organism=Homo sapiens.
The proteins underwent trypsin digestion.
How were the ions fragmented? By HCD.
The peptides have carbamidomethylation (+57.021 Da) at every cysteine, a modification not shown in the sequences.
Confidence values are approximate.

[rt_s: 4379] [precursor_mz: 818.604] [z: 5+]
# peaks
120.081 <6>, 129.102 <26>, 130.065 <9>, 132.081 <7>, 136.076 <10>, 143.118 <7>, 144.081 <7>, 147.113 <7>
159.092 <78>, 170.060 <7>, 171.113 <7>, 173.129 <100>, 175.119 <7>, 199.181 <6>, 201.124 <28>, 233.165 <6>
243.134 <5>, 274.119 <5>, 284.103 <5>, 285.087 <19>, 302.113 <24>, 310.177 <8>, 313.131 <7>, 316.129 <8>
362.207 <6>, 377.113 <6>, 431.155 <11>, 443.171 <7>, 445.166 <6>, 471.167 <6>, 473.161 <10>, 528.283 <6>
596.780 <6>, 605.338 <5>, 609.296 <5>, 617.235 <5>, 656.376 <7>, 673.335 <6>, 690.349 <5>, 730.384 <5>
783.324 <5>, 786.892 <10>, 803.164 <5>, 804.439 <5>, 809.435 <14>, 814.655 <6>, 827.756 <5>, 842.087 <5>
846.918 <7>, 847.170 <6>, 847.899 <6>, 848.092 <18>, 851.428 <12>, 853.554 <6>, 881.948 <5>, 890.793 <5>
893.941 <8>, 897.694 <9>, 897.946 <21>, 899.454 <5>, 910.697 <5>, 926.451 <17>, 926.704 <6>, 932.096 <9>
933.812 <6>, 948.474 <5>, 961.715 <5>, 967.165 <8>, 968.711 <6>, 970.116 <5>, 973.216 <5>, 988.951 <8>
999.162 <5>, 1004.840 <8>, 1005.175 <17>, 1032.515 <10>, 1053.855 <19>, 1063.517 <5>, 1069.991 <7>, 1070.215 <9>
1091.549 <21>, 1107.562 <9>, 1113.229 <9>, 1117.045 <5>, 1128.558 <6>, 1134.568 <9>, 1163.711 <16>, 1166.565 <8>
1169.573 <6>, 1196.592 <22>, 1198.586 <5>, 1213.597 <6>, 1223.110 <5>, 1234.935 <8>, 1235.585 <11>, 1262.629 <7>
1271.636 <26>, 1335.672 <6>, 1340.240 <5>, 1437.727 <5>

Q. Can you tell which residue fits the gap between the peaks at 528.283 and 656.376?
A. The gap equals 128.093 and corresponds to lysine (K), which has a residue mass of 128.095.

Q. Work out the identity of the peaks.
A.
147.113,y1 +K
310.177,y2 +Y
528.283,y4 +AF
656.376,y5 +K
1063.517,y8 +DEY
596.780,y9²⁺ +E
673.335,y16³⁺
1166.565,y18²⁺ +WQ
1223.110,y19²⁺ +I
1271.636,y20²⁺ +P
848.092,y20³⁺
1335.672,y21²⁺ +K
890.793,y21³⁺
1004.840,y24³⁺ +NDI
1053.855,y25³⁺ +M(ox)
1091.549,y26³⁺ +L
1134.568,y27³⁺ +E
1196.592,y28³⁺ +W
1234.935,y29³⁺ +D
201.124,b2 +TV
129.102,y1-H2O
1262.629,y20-H2O²⁺
173.129,a2
243.134,EL internal
274.119,WD-CO internal
302.113,WD internal
316.129,WE internal
377.113,M(ox)ND internal
431.155,DWE internal
617.235,WDWE internal
120.081,imm F
136.076,imm Y
159.092,imm W
1005.175,y24³⁺ M+1

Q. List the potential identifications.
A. TVWDWELM(ox)NDIKPIWQRPSKEVEEDEYKAFYK
Probability: 0.99

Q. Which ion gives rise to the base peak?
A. m/z 173.129, ion a2, the first 2 residues (TV), charge 1+, minus CO.

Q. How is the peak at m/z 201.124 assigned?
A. Ion b2 is the peak at m/z 201.124: the first 2 residues (TV), charge 1+.

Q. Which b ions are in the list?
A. b2.